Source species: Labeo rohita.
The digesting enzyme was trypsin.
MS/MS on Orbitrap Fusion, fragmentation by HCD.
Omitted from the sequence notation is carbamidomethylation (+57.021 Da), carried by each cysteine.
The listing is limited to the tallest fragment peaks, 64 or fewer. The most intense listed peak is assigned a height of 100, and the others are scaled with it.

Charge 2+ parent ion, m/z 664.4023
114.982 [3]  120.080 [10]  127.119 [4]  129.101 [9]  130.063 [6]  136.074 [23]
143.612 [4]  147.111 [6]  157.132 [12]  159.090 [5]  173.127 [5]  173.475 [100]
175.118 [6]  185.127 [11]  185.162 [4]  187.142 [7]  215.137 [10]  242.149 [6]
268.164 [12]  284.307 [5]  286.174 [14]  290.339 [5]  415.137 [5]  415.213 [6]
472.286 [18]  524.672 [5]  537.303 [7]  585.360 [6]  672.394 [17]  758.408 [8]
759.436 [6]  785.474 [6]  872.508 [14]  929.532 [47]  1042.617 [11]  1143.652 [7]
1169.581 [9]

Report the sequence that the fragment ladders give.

From precursor m/z 664.4023 and charge 2+, the neutral mass comes to 1326.790 Da.

y ions in order from the C-terminus, measured from water plus a proton (19.018):
y1 175.118: +156.100 = R
y? 472.286: +297.168 = a stretch of undetermined residues
y? 585.360: +113.074 = L/I
y? 672.394: +87.034 = S
y? 785.474: +113.080 = L/I
y? 872.508: +87.034 = S
y? 929.532: +57.024 = G
y? 1042.617: +113.085 = L/I
y? 1143.652: +101.035 = T
From: last y ion; to: whole peptide (MH+); difference: 184.15 = a stretch of undetermined residues

b series, read from the N-terminus, starting from a proton (1.007):
b2 185.127: +184.120 = a gap (could be A + L/I, in either order)
b3 286.174: +101.047 = T

The steps fix [184.120]TLGSLSL[297.168]R, where a mass stands for residues that they leave open. Read L as L or I.

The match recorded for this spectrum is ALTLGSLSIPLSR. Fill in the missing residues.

- AL: calculated 184.121, observed 184.120
- PLS: calculated 297.169, observed 297.168
Total: 1326.787 Da calculated, 1326.790 Da from the precursor.

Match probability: 99%
Fragment matches: 157.132 a2; 175.118 y1; 185.127 b2; 187.142 internal-LT-CO; 215.137 internal-LT; 268.164 b3-H2O; 286.174 b3; 472.286 y4; 585.360 y5; 672.394 y6; 785.474 y7; 872.508 y8; 929.532 y9; 1042.617 y10; 1143.652 y11